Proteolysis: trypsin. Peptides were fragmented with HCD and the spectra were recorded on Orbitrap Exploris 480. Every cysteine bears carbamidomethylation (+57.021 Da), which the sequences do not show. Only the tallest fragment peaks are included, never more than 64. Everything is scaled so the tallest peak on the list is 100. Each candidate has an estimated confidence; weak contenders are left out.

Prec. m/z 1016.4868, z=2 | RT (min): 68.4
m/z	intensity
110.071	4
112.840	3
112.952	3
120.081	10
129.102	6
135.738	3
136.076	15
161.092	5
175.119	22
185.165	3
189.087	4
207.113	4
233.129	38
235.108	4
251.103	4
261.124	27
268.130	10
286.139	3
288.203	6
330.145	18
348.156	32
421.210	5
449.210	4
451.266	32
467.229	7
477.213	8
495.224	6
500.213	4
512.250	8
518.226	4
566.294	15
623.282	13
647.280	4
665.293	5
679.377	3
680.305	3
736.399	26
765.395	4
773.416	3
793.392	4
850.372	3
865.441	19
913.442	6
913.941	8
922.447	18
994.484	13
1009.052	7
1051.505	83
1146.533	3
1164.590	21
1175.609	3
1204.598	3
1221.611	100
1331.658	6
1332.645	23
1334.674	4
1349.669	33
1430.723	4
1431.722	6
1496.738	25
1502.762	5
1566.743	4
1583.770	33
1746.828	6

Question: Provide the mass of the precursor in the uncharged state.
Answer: It is 2030.959 Da, since (m/z − 1.00728) × 2 gives that value.

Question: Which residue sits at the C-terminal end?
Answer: Arginine, i.e. R.

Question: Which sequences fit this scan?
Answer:
1) TSPYSFQGLGEEGIDYLR (prob. 0.99)

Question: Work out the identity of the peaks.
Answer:
| m/z | ion |
|---|---|
| 175.119 | y1 |
| 288.203 | y2 |
| 451.266 | y3 |
| 566.294 | y4 |
| 679.377 | y5 |
| 736.399 | y6 |
| 865.441 | y7 |
| 994.484 | y8 |
| 1051.505 | y9 |
| 1164.590 | y10 |
| 1221.611 | y11 |
| 1349.669 | y12 |
| 1496.738 | y13 |
| 1583.770 | y14 |
| 1746.828 | y15 |
| 922.447 | y16++ |
| 189.087 | b2 |
| 286.139 | b3 |
| 1331.658 | y12-H2O |
| 1332.645 | y12-NH3 |
| 1566.743 | y14-NH3 |
| 913.442 | y16-H2O++ |
| 913.941 | y16-NH3++ |
| 268.130 | b3-H2O |
| 518.226 | b5-H2O |
| 665.293 | b6-H2O |
| 850.372 | b8-H2O |
| 161.092 | a2 |
| 207.113 | internal-SF-CO |
| 233.129 | internal-PY-CO |
| 235.108 | internal-SF |
| 251.103 | internal-YS |
| 261.124 | internal-PY |
| 330.145 | internal-SPY-H2O |
| 348.156 | internal-SPY |
| 495.224 | internal-PYSF |
| 623.282 | internal-PYSFQ |
| 680.305 | internal-PYSFQG |
| 120.081 | imm. F |
| 136.076 | imm. Y |

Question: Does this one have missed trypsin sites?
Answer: The peptide contains none.

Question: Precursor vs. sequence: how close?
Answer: Computed m/z 1016.4865, giving +0.3 ppm error.

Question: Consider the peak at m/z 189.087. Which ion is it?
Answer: The peak at m/z 189.087 is b2: the first 2 residues (TS), charge 1+.